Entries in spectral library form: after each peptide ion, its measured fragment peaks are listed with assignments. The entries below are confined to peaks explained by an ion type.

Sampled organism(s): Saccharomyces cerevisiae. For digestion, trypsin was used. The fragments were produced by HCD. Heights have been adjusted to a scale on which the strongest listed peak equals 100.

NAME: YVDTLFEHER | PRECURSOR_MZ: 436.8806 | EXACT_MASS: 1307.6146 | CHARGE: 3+
102.06:4 "imm E"
110.07:7 "imm H"
120.08:9 "imm F"
136.08:100 "imm Y"
175.12:15 "y1"
189.09:9 "DT-CO internal"
199.07:4 "DT-H2O internal"
215.10:4 "VD internal"
217.08:8 "DT internal"
235.15:30 "a2"
304.16:3 "y2"
359.17:6 "y5^2+"
415.71:7 "y6^2+"
441.22:14 "y3"
466.24:3 "y7^2+"
523.75:3 "y8^2+"
570.27:19 "y4"
700.31:3 "y5-NH3"
717.33:40 "y5"
830.42:13 "y6"
931.46:3 "y7"
1046.50:4 "y8"
Probability correct: 0.99